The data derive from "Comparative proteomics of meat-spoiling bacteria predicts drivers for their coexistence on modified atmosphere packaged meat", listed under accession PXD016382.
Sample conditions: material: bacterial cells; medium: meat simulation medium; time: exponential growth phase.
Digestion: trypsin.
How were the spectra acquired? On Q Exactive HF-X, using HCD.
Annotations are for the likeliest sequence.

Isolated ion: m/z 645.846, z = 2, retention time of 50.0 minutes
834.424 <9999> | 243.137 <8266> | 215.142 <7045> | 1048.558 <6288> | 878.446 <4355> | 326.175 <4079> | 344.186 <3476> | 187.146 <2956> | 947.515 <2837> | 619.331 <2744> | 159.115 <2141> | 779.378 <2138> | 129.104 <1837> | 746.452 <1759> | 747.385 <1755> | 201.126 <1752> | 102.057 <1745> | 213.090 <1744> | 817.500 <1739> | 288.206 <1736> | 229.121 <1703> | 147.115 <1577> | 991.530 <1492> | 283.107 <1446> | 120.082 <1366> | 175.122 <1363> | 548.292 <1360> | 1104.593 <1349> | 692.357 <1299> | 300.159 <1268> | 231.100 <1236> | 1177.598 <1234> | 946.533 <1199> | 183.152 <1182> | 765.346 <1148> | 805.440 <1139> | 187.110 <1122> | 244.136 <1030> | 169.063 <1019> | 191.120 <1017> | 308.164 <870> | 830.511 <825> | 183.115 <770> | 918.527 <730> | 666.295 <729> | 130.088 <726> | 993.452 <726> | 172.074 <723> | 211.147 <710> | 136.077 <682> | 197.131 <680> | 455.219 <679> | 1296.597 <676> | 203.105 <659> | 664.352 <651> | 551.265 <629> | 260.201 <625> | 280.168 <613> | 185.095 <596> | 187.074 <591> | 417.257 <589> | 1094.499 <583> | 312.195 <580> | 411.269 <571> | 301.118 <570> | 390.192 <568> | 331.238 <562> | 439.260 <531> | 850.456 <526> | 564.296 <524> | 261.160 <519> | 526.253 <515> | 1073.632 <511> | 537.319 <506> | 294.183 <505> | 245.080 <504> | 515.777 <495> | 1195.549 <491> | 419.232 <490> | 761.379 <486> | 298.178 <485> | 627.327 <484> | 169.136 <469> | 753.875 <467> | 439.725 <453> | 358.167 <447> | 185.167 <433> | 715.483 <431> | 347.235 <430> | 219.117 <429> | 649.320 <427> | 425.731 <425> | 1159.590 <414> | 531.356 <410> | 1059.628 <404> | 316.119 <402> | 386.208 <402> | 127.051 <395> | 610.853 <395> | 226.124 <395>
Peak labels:
175.122: y(1) +R
288.206: y(2) +L
548.292: y(4) +ME
619.331: y(5) +A
747.385: y(6) +Q
834.424: y(7) +S
947.515: y(8) +I
1048.558: y(9) +T
1177.598: y(10) +E
243.137: b(2) +IE
344.186: b(3) +T
515.777: y(9)-H2O²⁺
1159.590: y(10)-H2O
326.175: b(3)-H2O
439.260: b(4)-H2O
215.142: a(2)
183.115: int. IS-H2O
201.126: int. IS
203.105: int. ET-CO
213.090: int. ET-H2O
231.100: int. ET
102.057: immonium E
Putative peptide: IETISQAMELR
ID confidence: 99%
Other possibilities: n/a
Modified residues: none
Formula: C54H95N15O19S
Theoretical neutral mass: 1289.6649 Da
Bond coverage: 9 of 10
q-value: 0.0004
Probably co-isolated: AFDKDAIIASLK (2+, m/z 646.37): y(1) 147.115, b(2) 219.117, y(2) 260.201, y(3) 347.235, y(5) 531.356, y(7) 715.483, y(8) 830.511, y(10) 1073.632